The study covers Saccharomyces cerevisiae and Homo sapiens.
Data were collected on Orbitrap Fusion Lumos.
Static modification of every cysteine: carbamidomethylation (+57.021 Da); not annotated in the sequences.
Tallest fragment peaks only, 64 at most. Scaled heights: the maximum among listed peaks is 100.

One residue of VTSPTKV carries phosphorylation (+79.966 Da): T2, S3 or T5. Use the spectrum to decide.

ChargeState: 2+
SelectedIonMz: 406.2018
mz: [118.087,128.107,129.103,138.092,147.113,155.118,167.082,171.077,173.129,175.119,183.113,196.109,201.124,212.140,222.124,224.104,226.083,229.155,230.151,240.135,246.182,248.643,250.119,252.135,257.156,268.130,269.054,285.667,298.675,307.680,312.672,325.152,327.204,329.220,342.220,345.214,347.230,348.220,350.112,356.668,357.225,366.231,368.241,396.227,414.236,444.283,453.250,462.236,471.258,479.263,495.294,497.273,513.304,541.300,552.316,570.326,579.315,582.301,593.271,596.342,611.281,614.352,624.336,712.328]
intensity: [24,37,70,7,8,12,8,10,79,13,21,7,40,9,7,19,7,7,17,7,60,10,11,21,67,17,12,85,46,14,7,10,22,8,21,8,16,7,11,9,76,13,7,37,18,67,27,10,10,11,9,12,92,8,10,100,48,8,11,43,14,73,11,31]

The ion evidence from b2 at 201.124 and y5 at 611.281 matches a modified S3 and not a modification on T2. S3 fits y3 at 347.230 and y4 at 444.283; the alternative, T5, fails to. Modified at S3: VTS(+79.97)PTKV.

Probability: 99%
Assignments: 513.304 y5-H3PO4; 173.129 a2; 614.352 y6-H3PO4; 444.283 y4; 257.156 y5-H3PO4++; 246.182 y2; 298.675 b6-H3PO4++; 596.342 b6-H3PO4; 201.124 b2; 712.328 y6; 118.087 y1; 327.204 int(PTK); 183.113 b2-H2O; 230.151 int(TK); 347.230 y3; 307.680 y6-H3PO4++; 611.281 y5; 269.054 int(TS(+79.97)); 350.112 b3-H2O; 593.271 y5-H2O; 356.668 y6++; 212.140 int(TK-H2O); 329.220 y3-H2O; 229.155 y2-NH3